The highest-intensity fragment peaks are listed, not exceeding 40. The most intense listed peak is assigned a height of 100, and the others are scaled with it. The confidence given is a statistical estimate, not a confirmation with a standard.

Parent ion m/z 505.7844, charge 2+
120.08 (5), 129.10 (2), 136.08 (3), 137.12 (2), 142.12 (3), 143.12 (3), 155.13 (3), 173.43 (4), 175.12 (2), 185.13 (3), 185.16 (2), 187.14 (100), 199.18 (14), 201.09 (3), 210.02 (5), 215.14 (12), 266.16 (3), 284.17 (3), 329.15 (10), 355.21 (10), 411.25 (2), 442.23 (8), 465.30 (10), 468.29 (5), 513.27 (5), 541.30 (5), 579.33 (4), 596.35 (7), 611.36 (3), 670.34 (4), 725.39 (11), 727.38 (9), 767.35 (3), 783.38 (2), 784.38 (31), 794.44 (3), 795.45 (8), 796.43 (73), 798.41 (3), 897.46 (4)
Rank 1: TIAEQLAEK[Label:13C(6)15N(2)] - 99%
Mods: a heavy SILAC label on K9; Error: +0.7 ppm; Measured neutral mass: 1009.554 Da; Residues the ladder does not order: T1-I2, E4-Q5
Peak identities:
187.14	a2
796.43	y7
215.14	b2
725.39	y6
329.15	int(AEQ)
355.21	y3
442.23	int(IAEQ)
468.29	y4
579.33	y5-17
284.17	y2
201.09	int(AE)
266.16	y2-18
155.13	y1
185.13	int(IA)
137.12	y1-18

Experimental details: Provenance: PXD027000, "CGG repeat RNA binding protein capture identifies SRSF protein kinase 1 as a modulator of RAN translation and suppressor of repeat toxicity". Source organism: Homo sapiens. Proteolysis was carried out with trypsin. Recorded with HCD fragmentation (instrument: Orbitrap Fusion).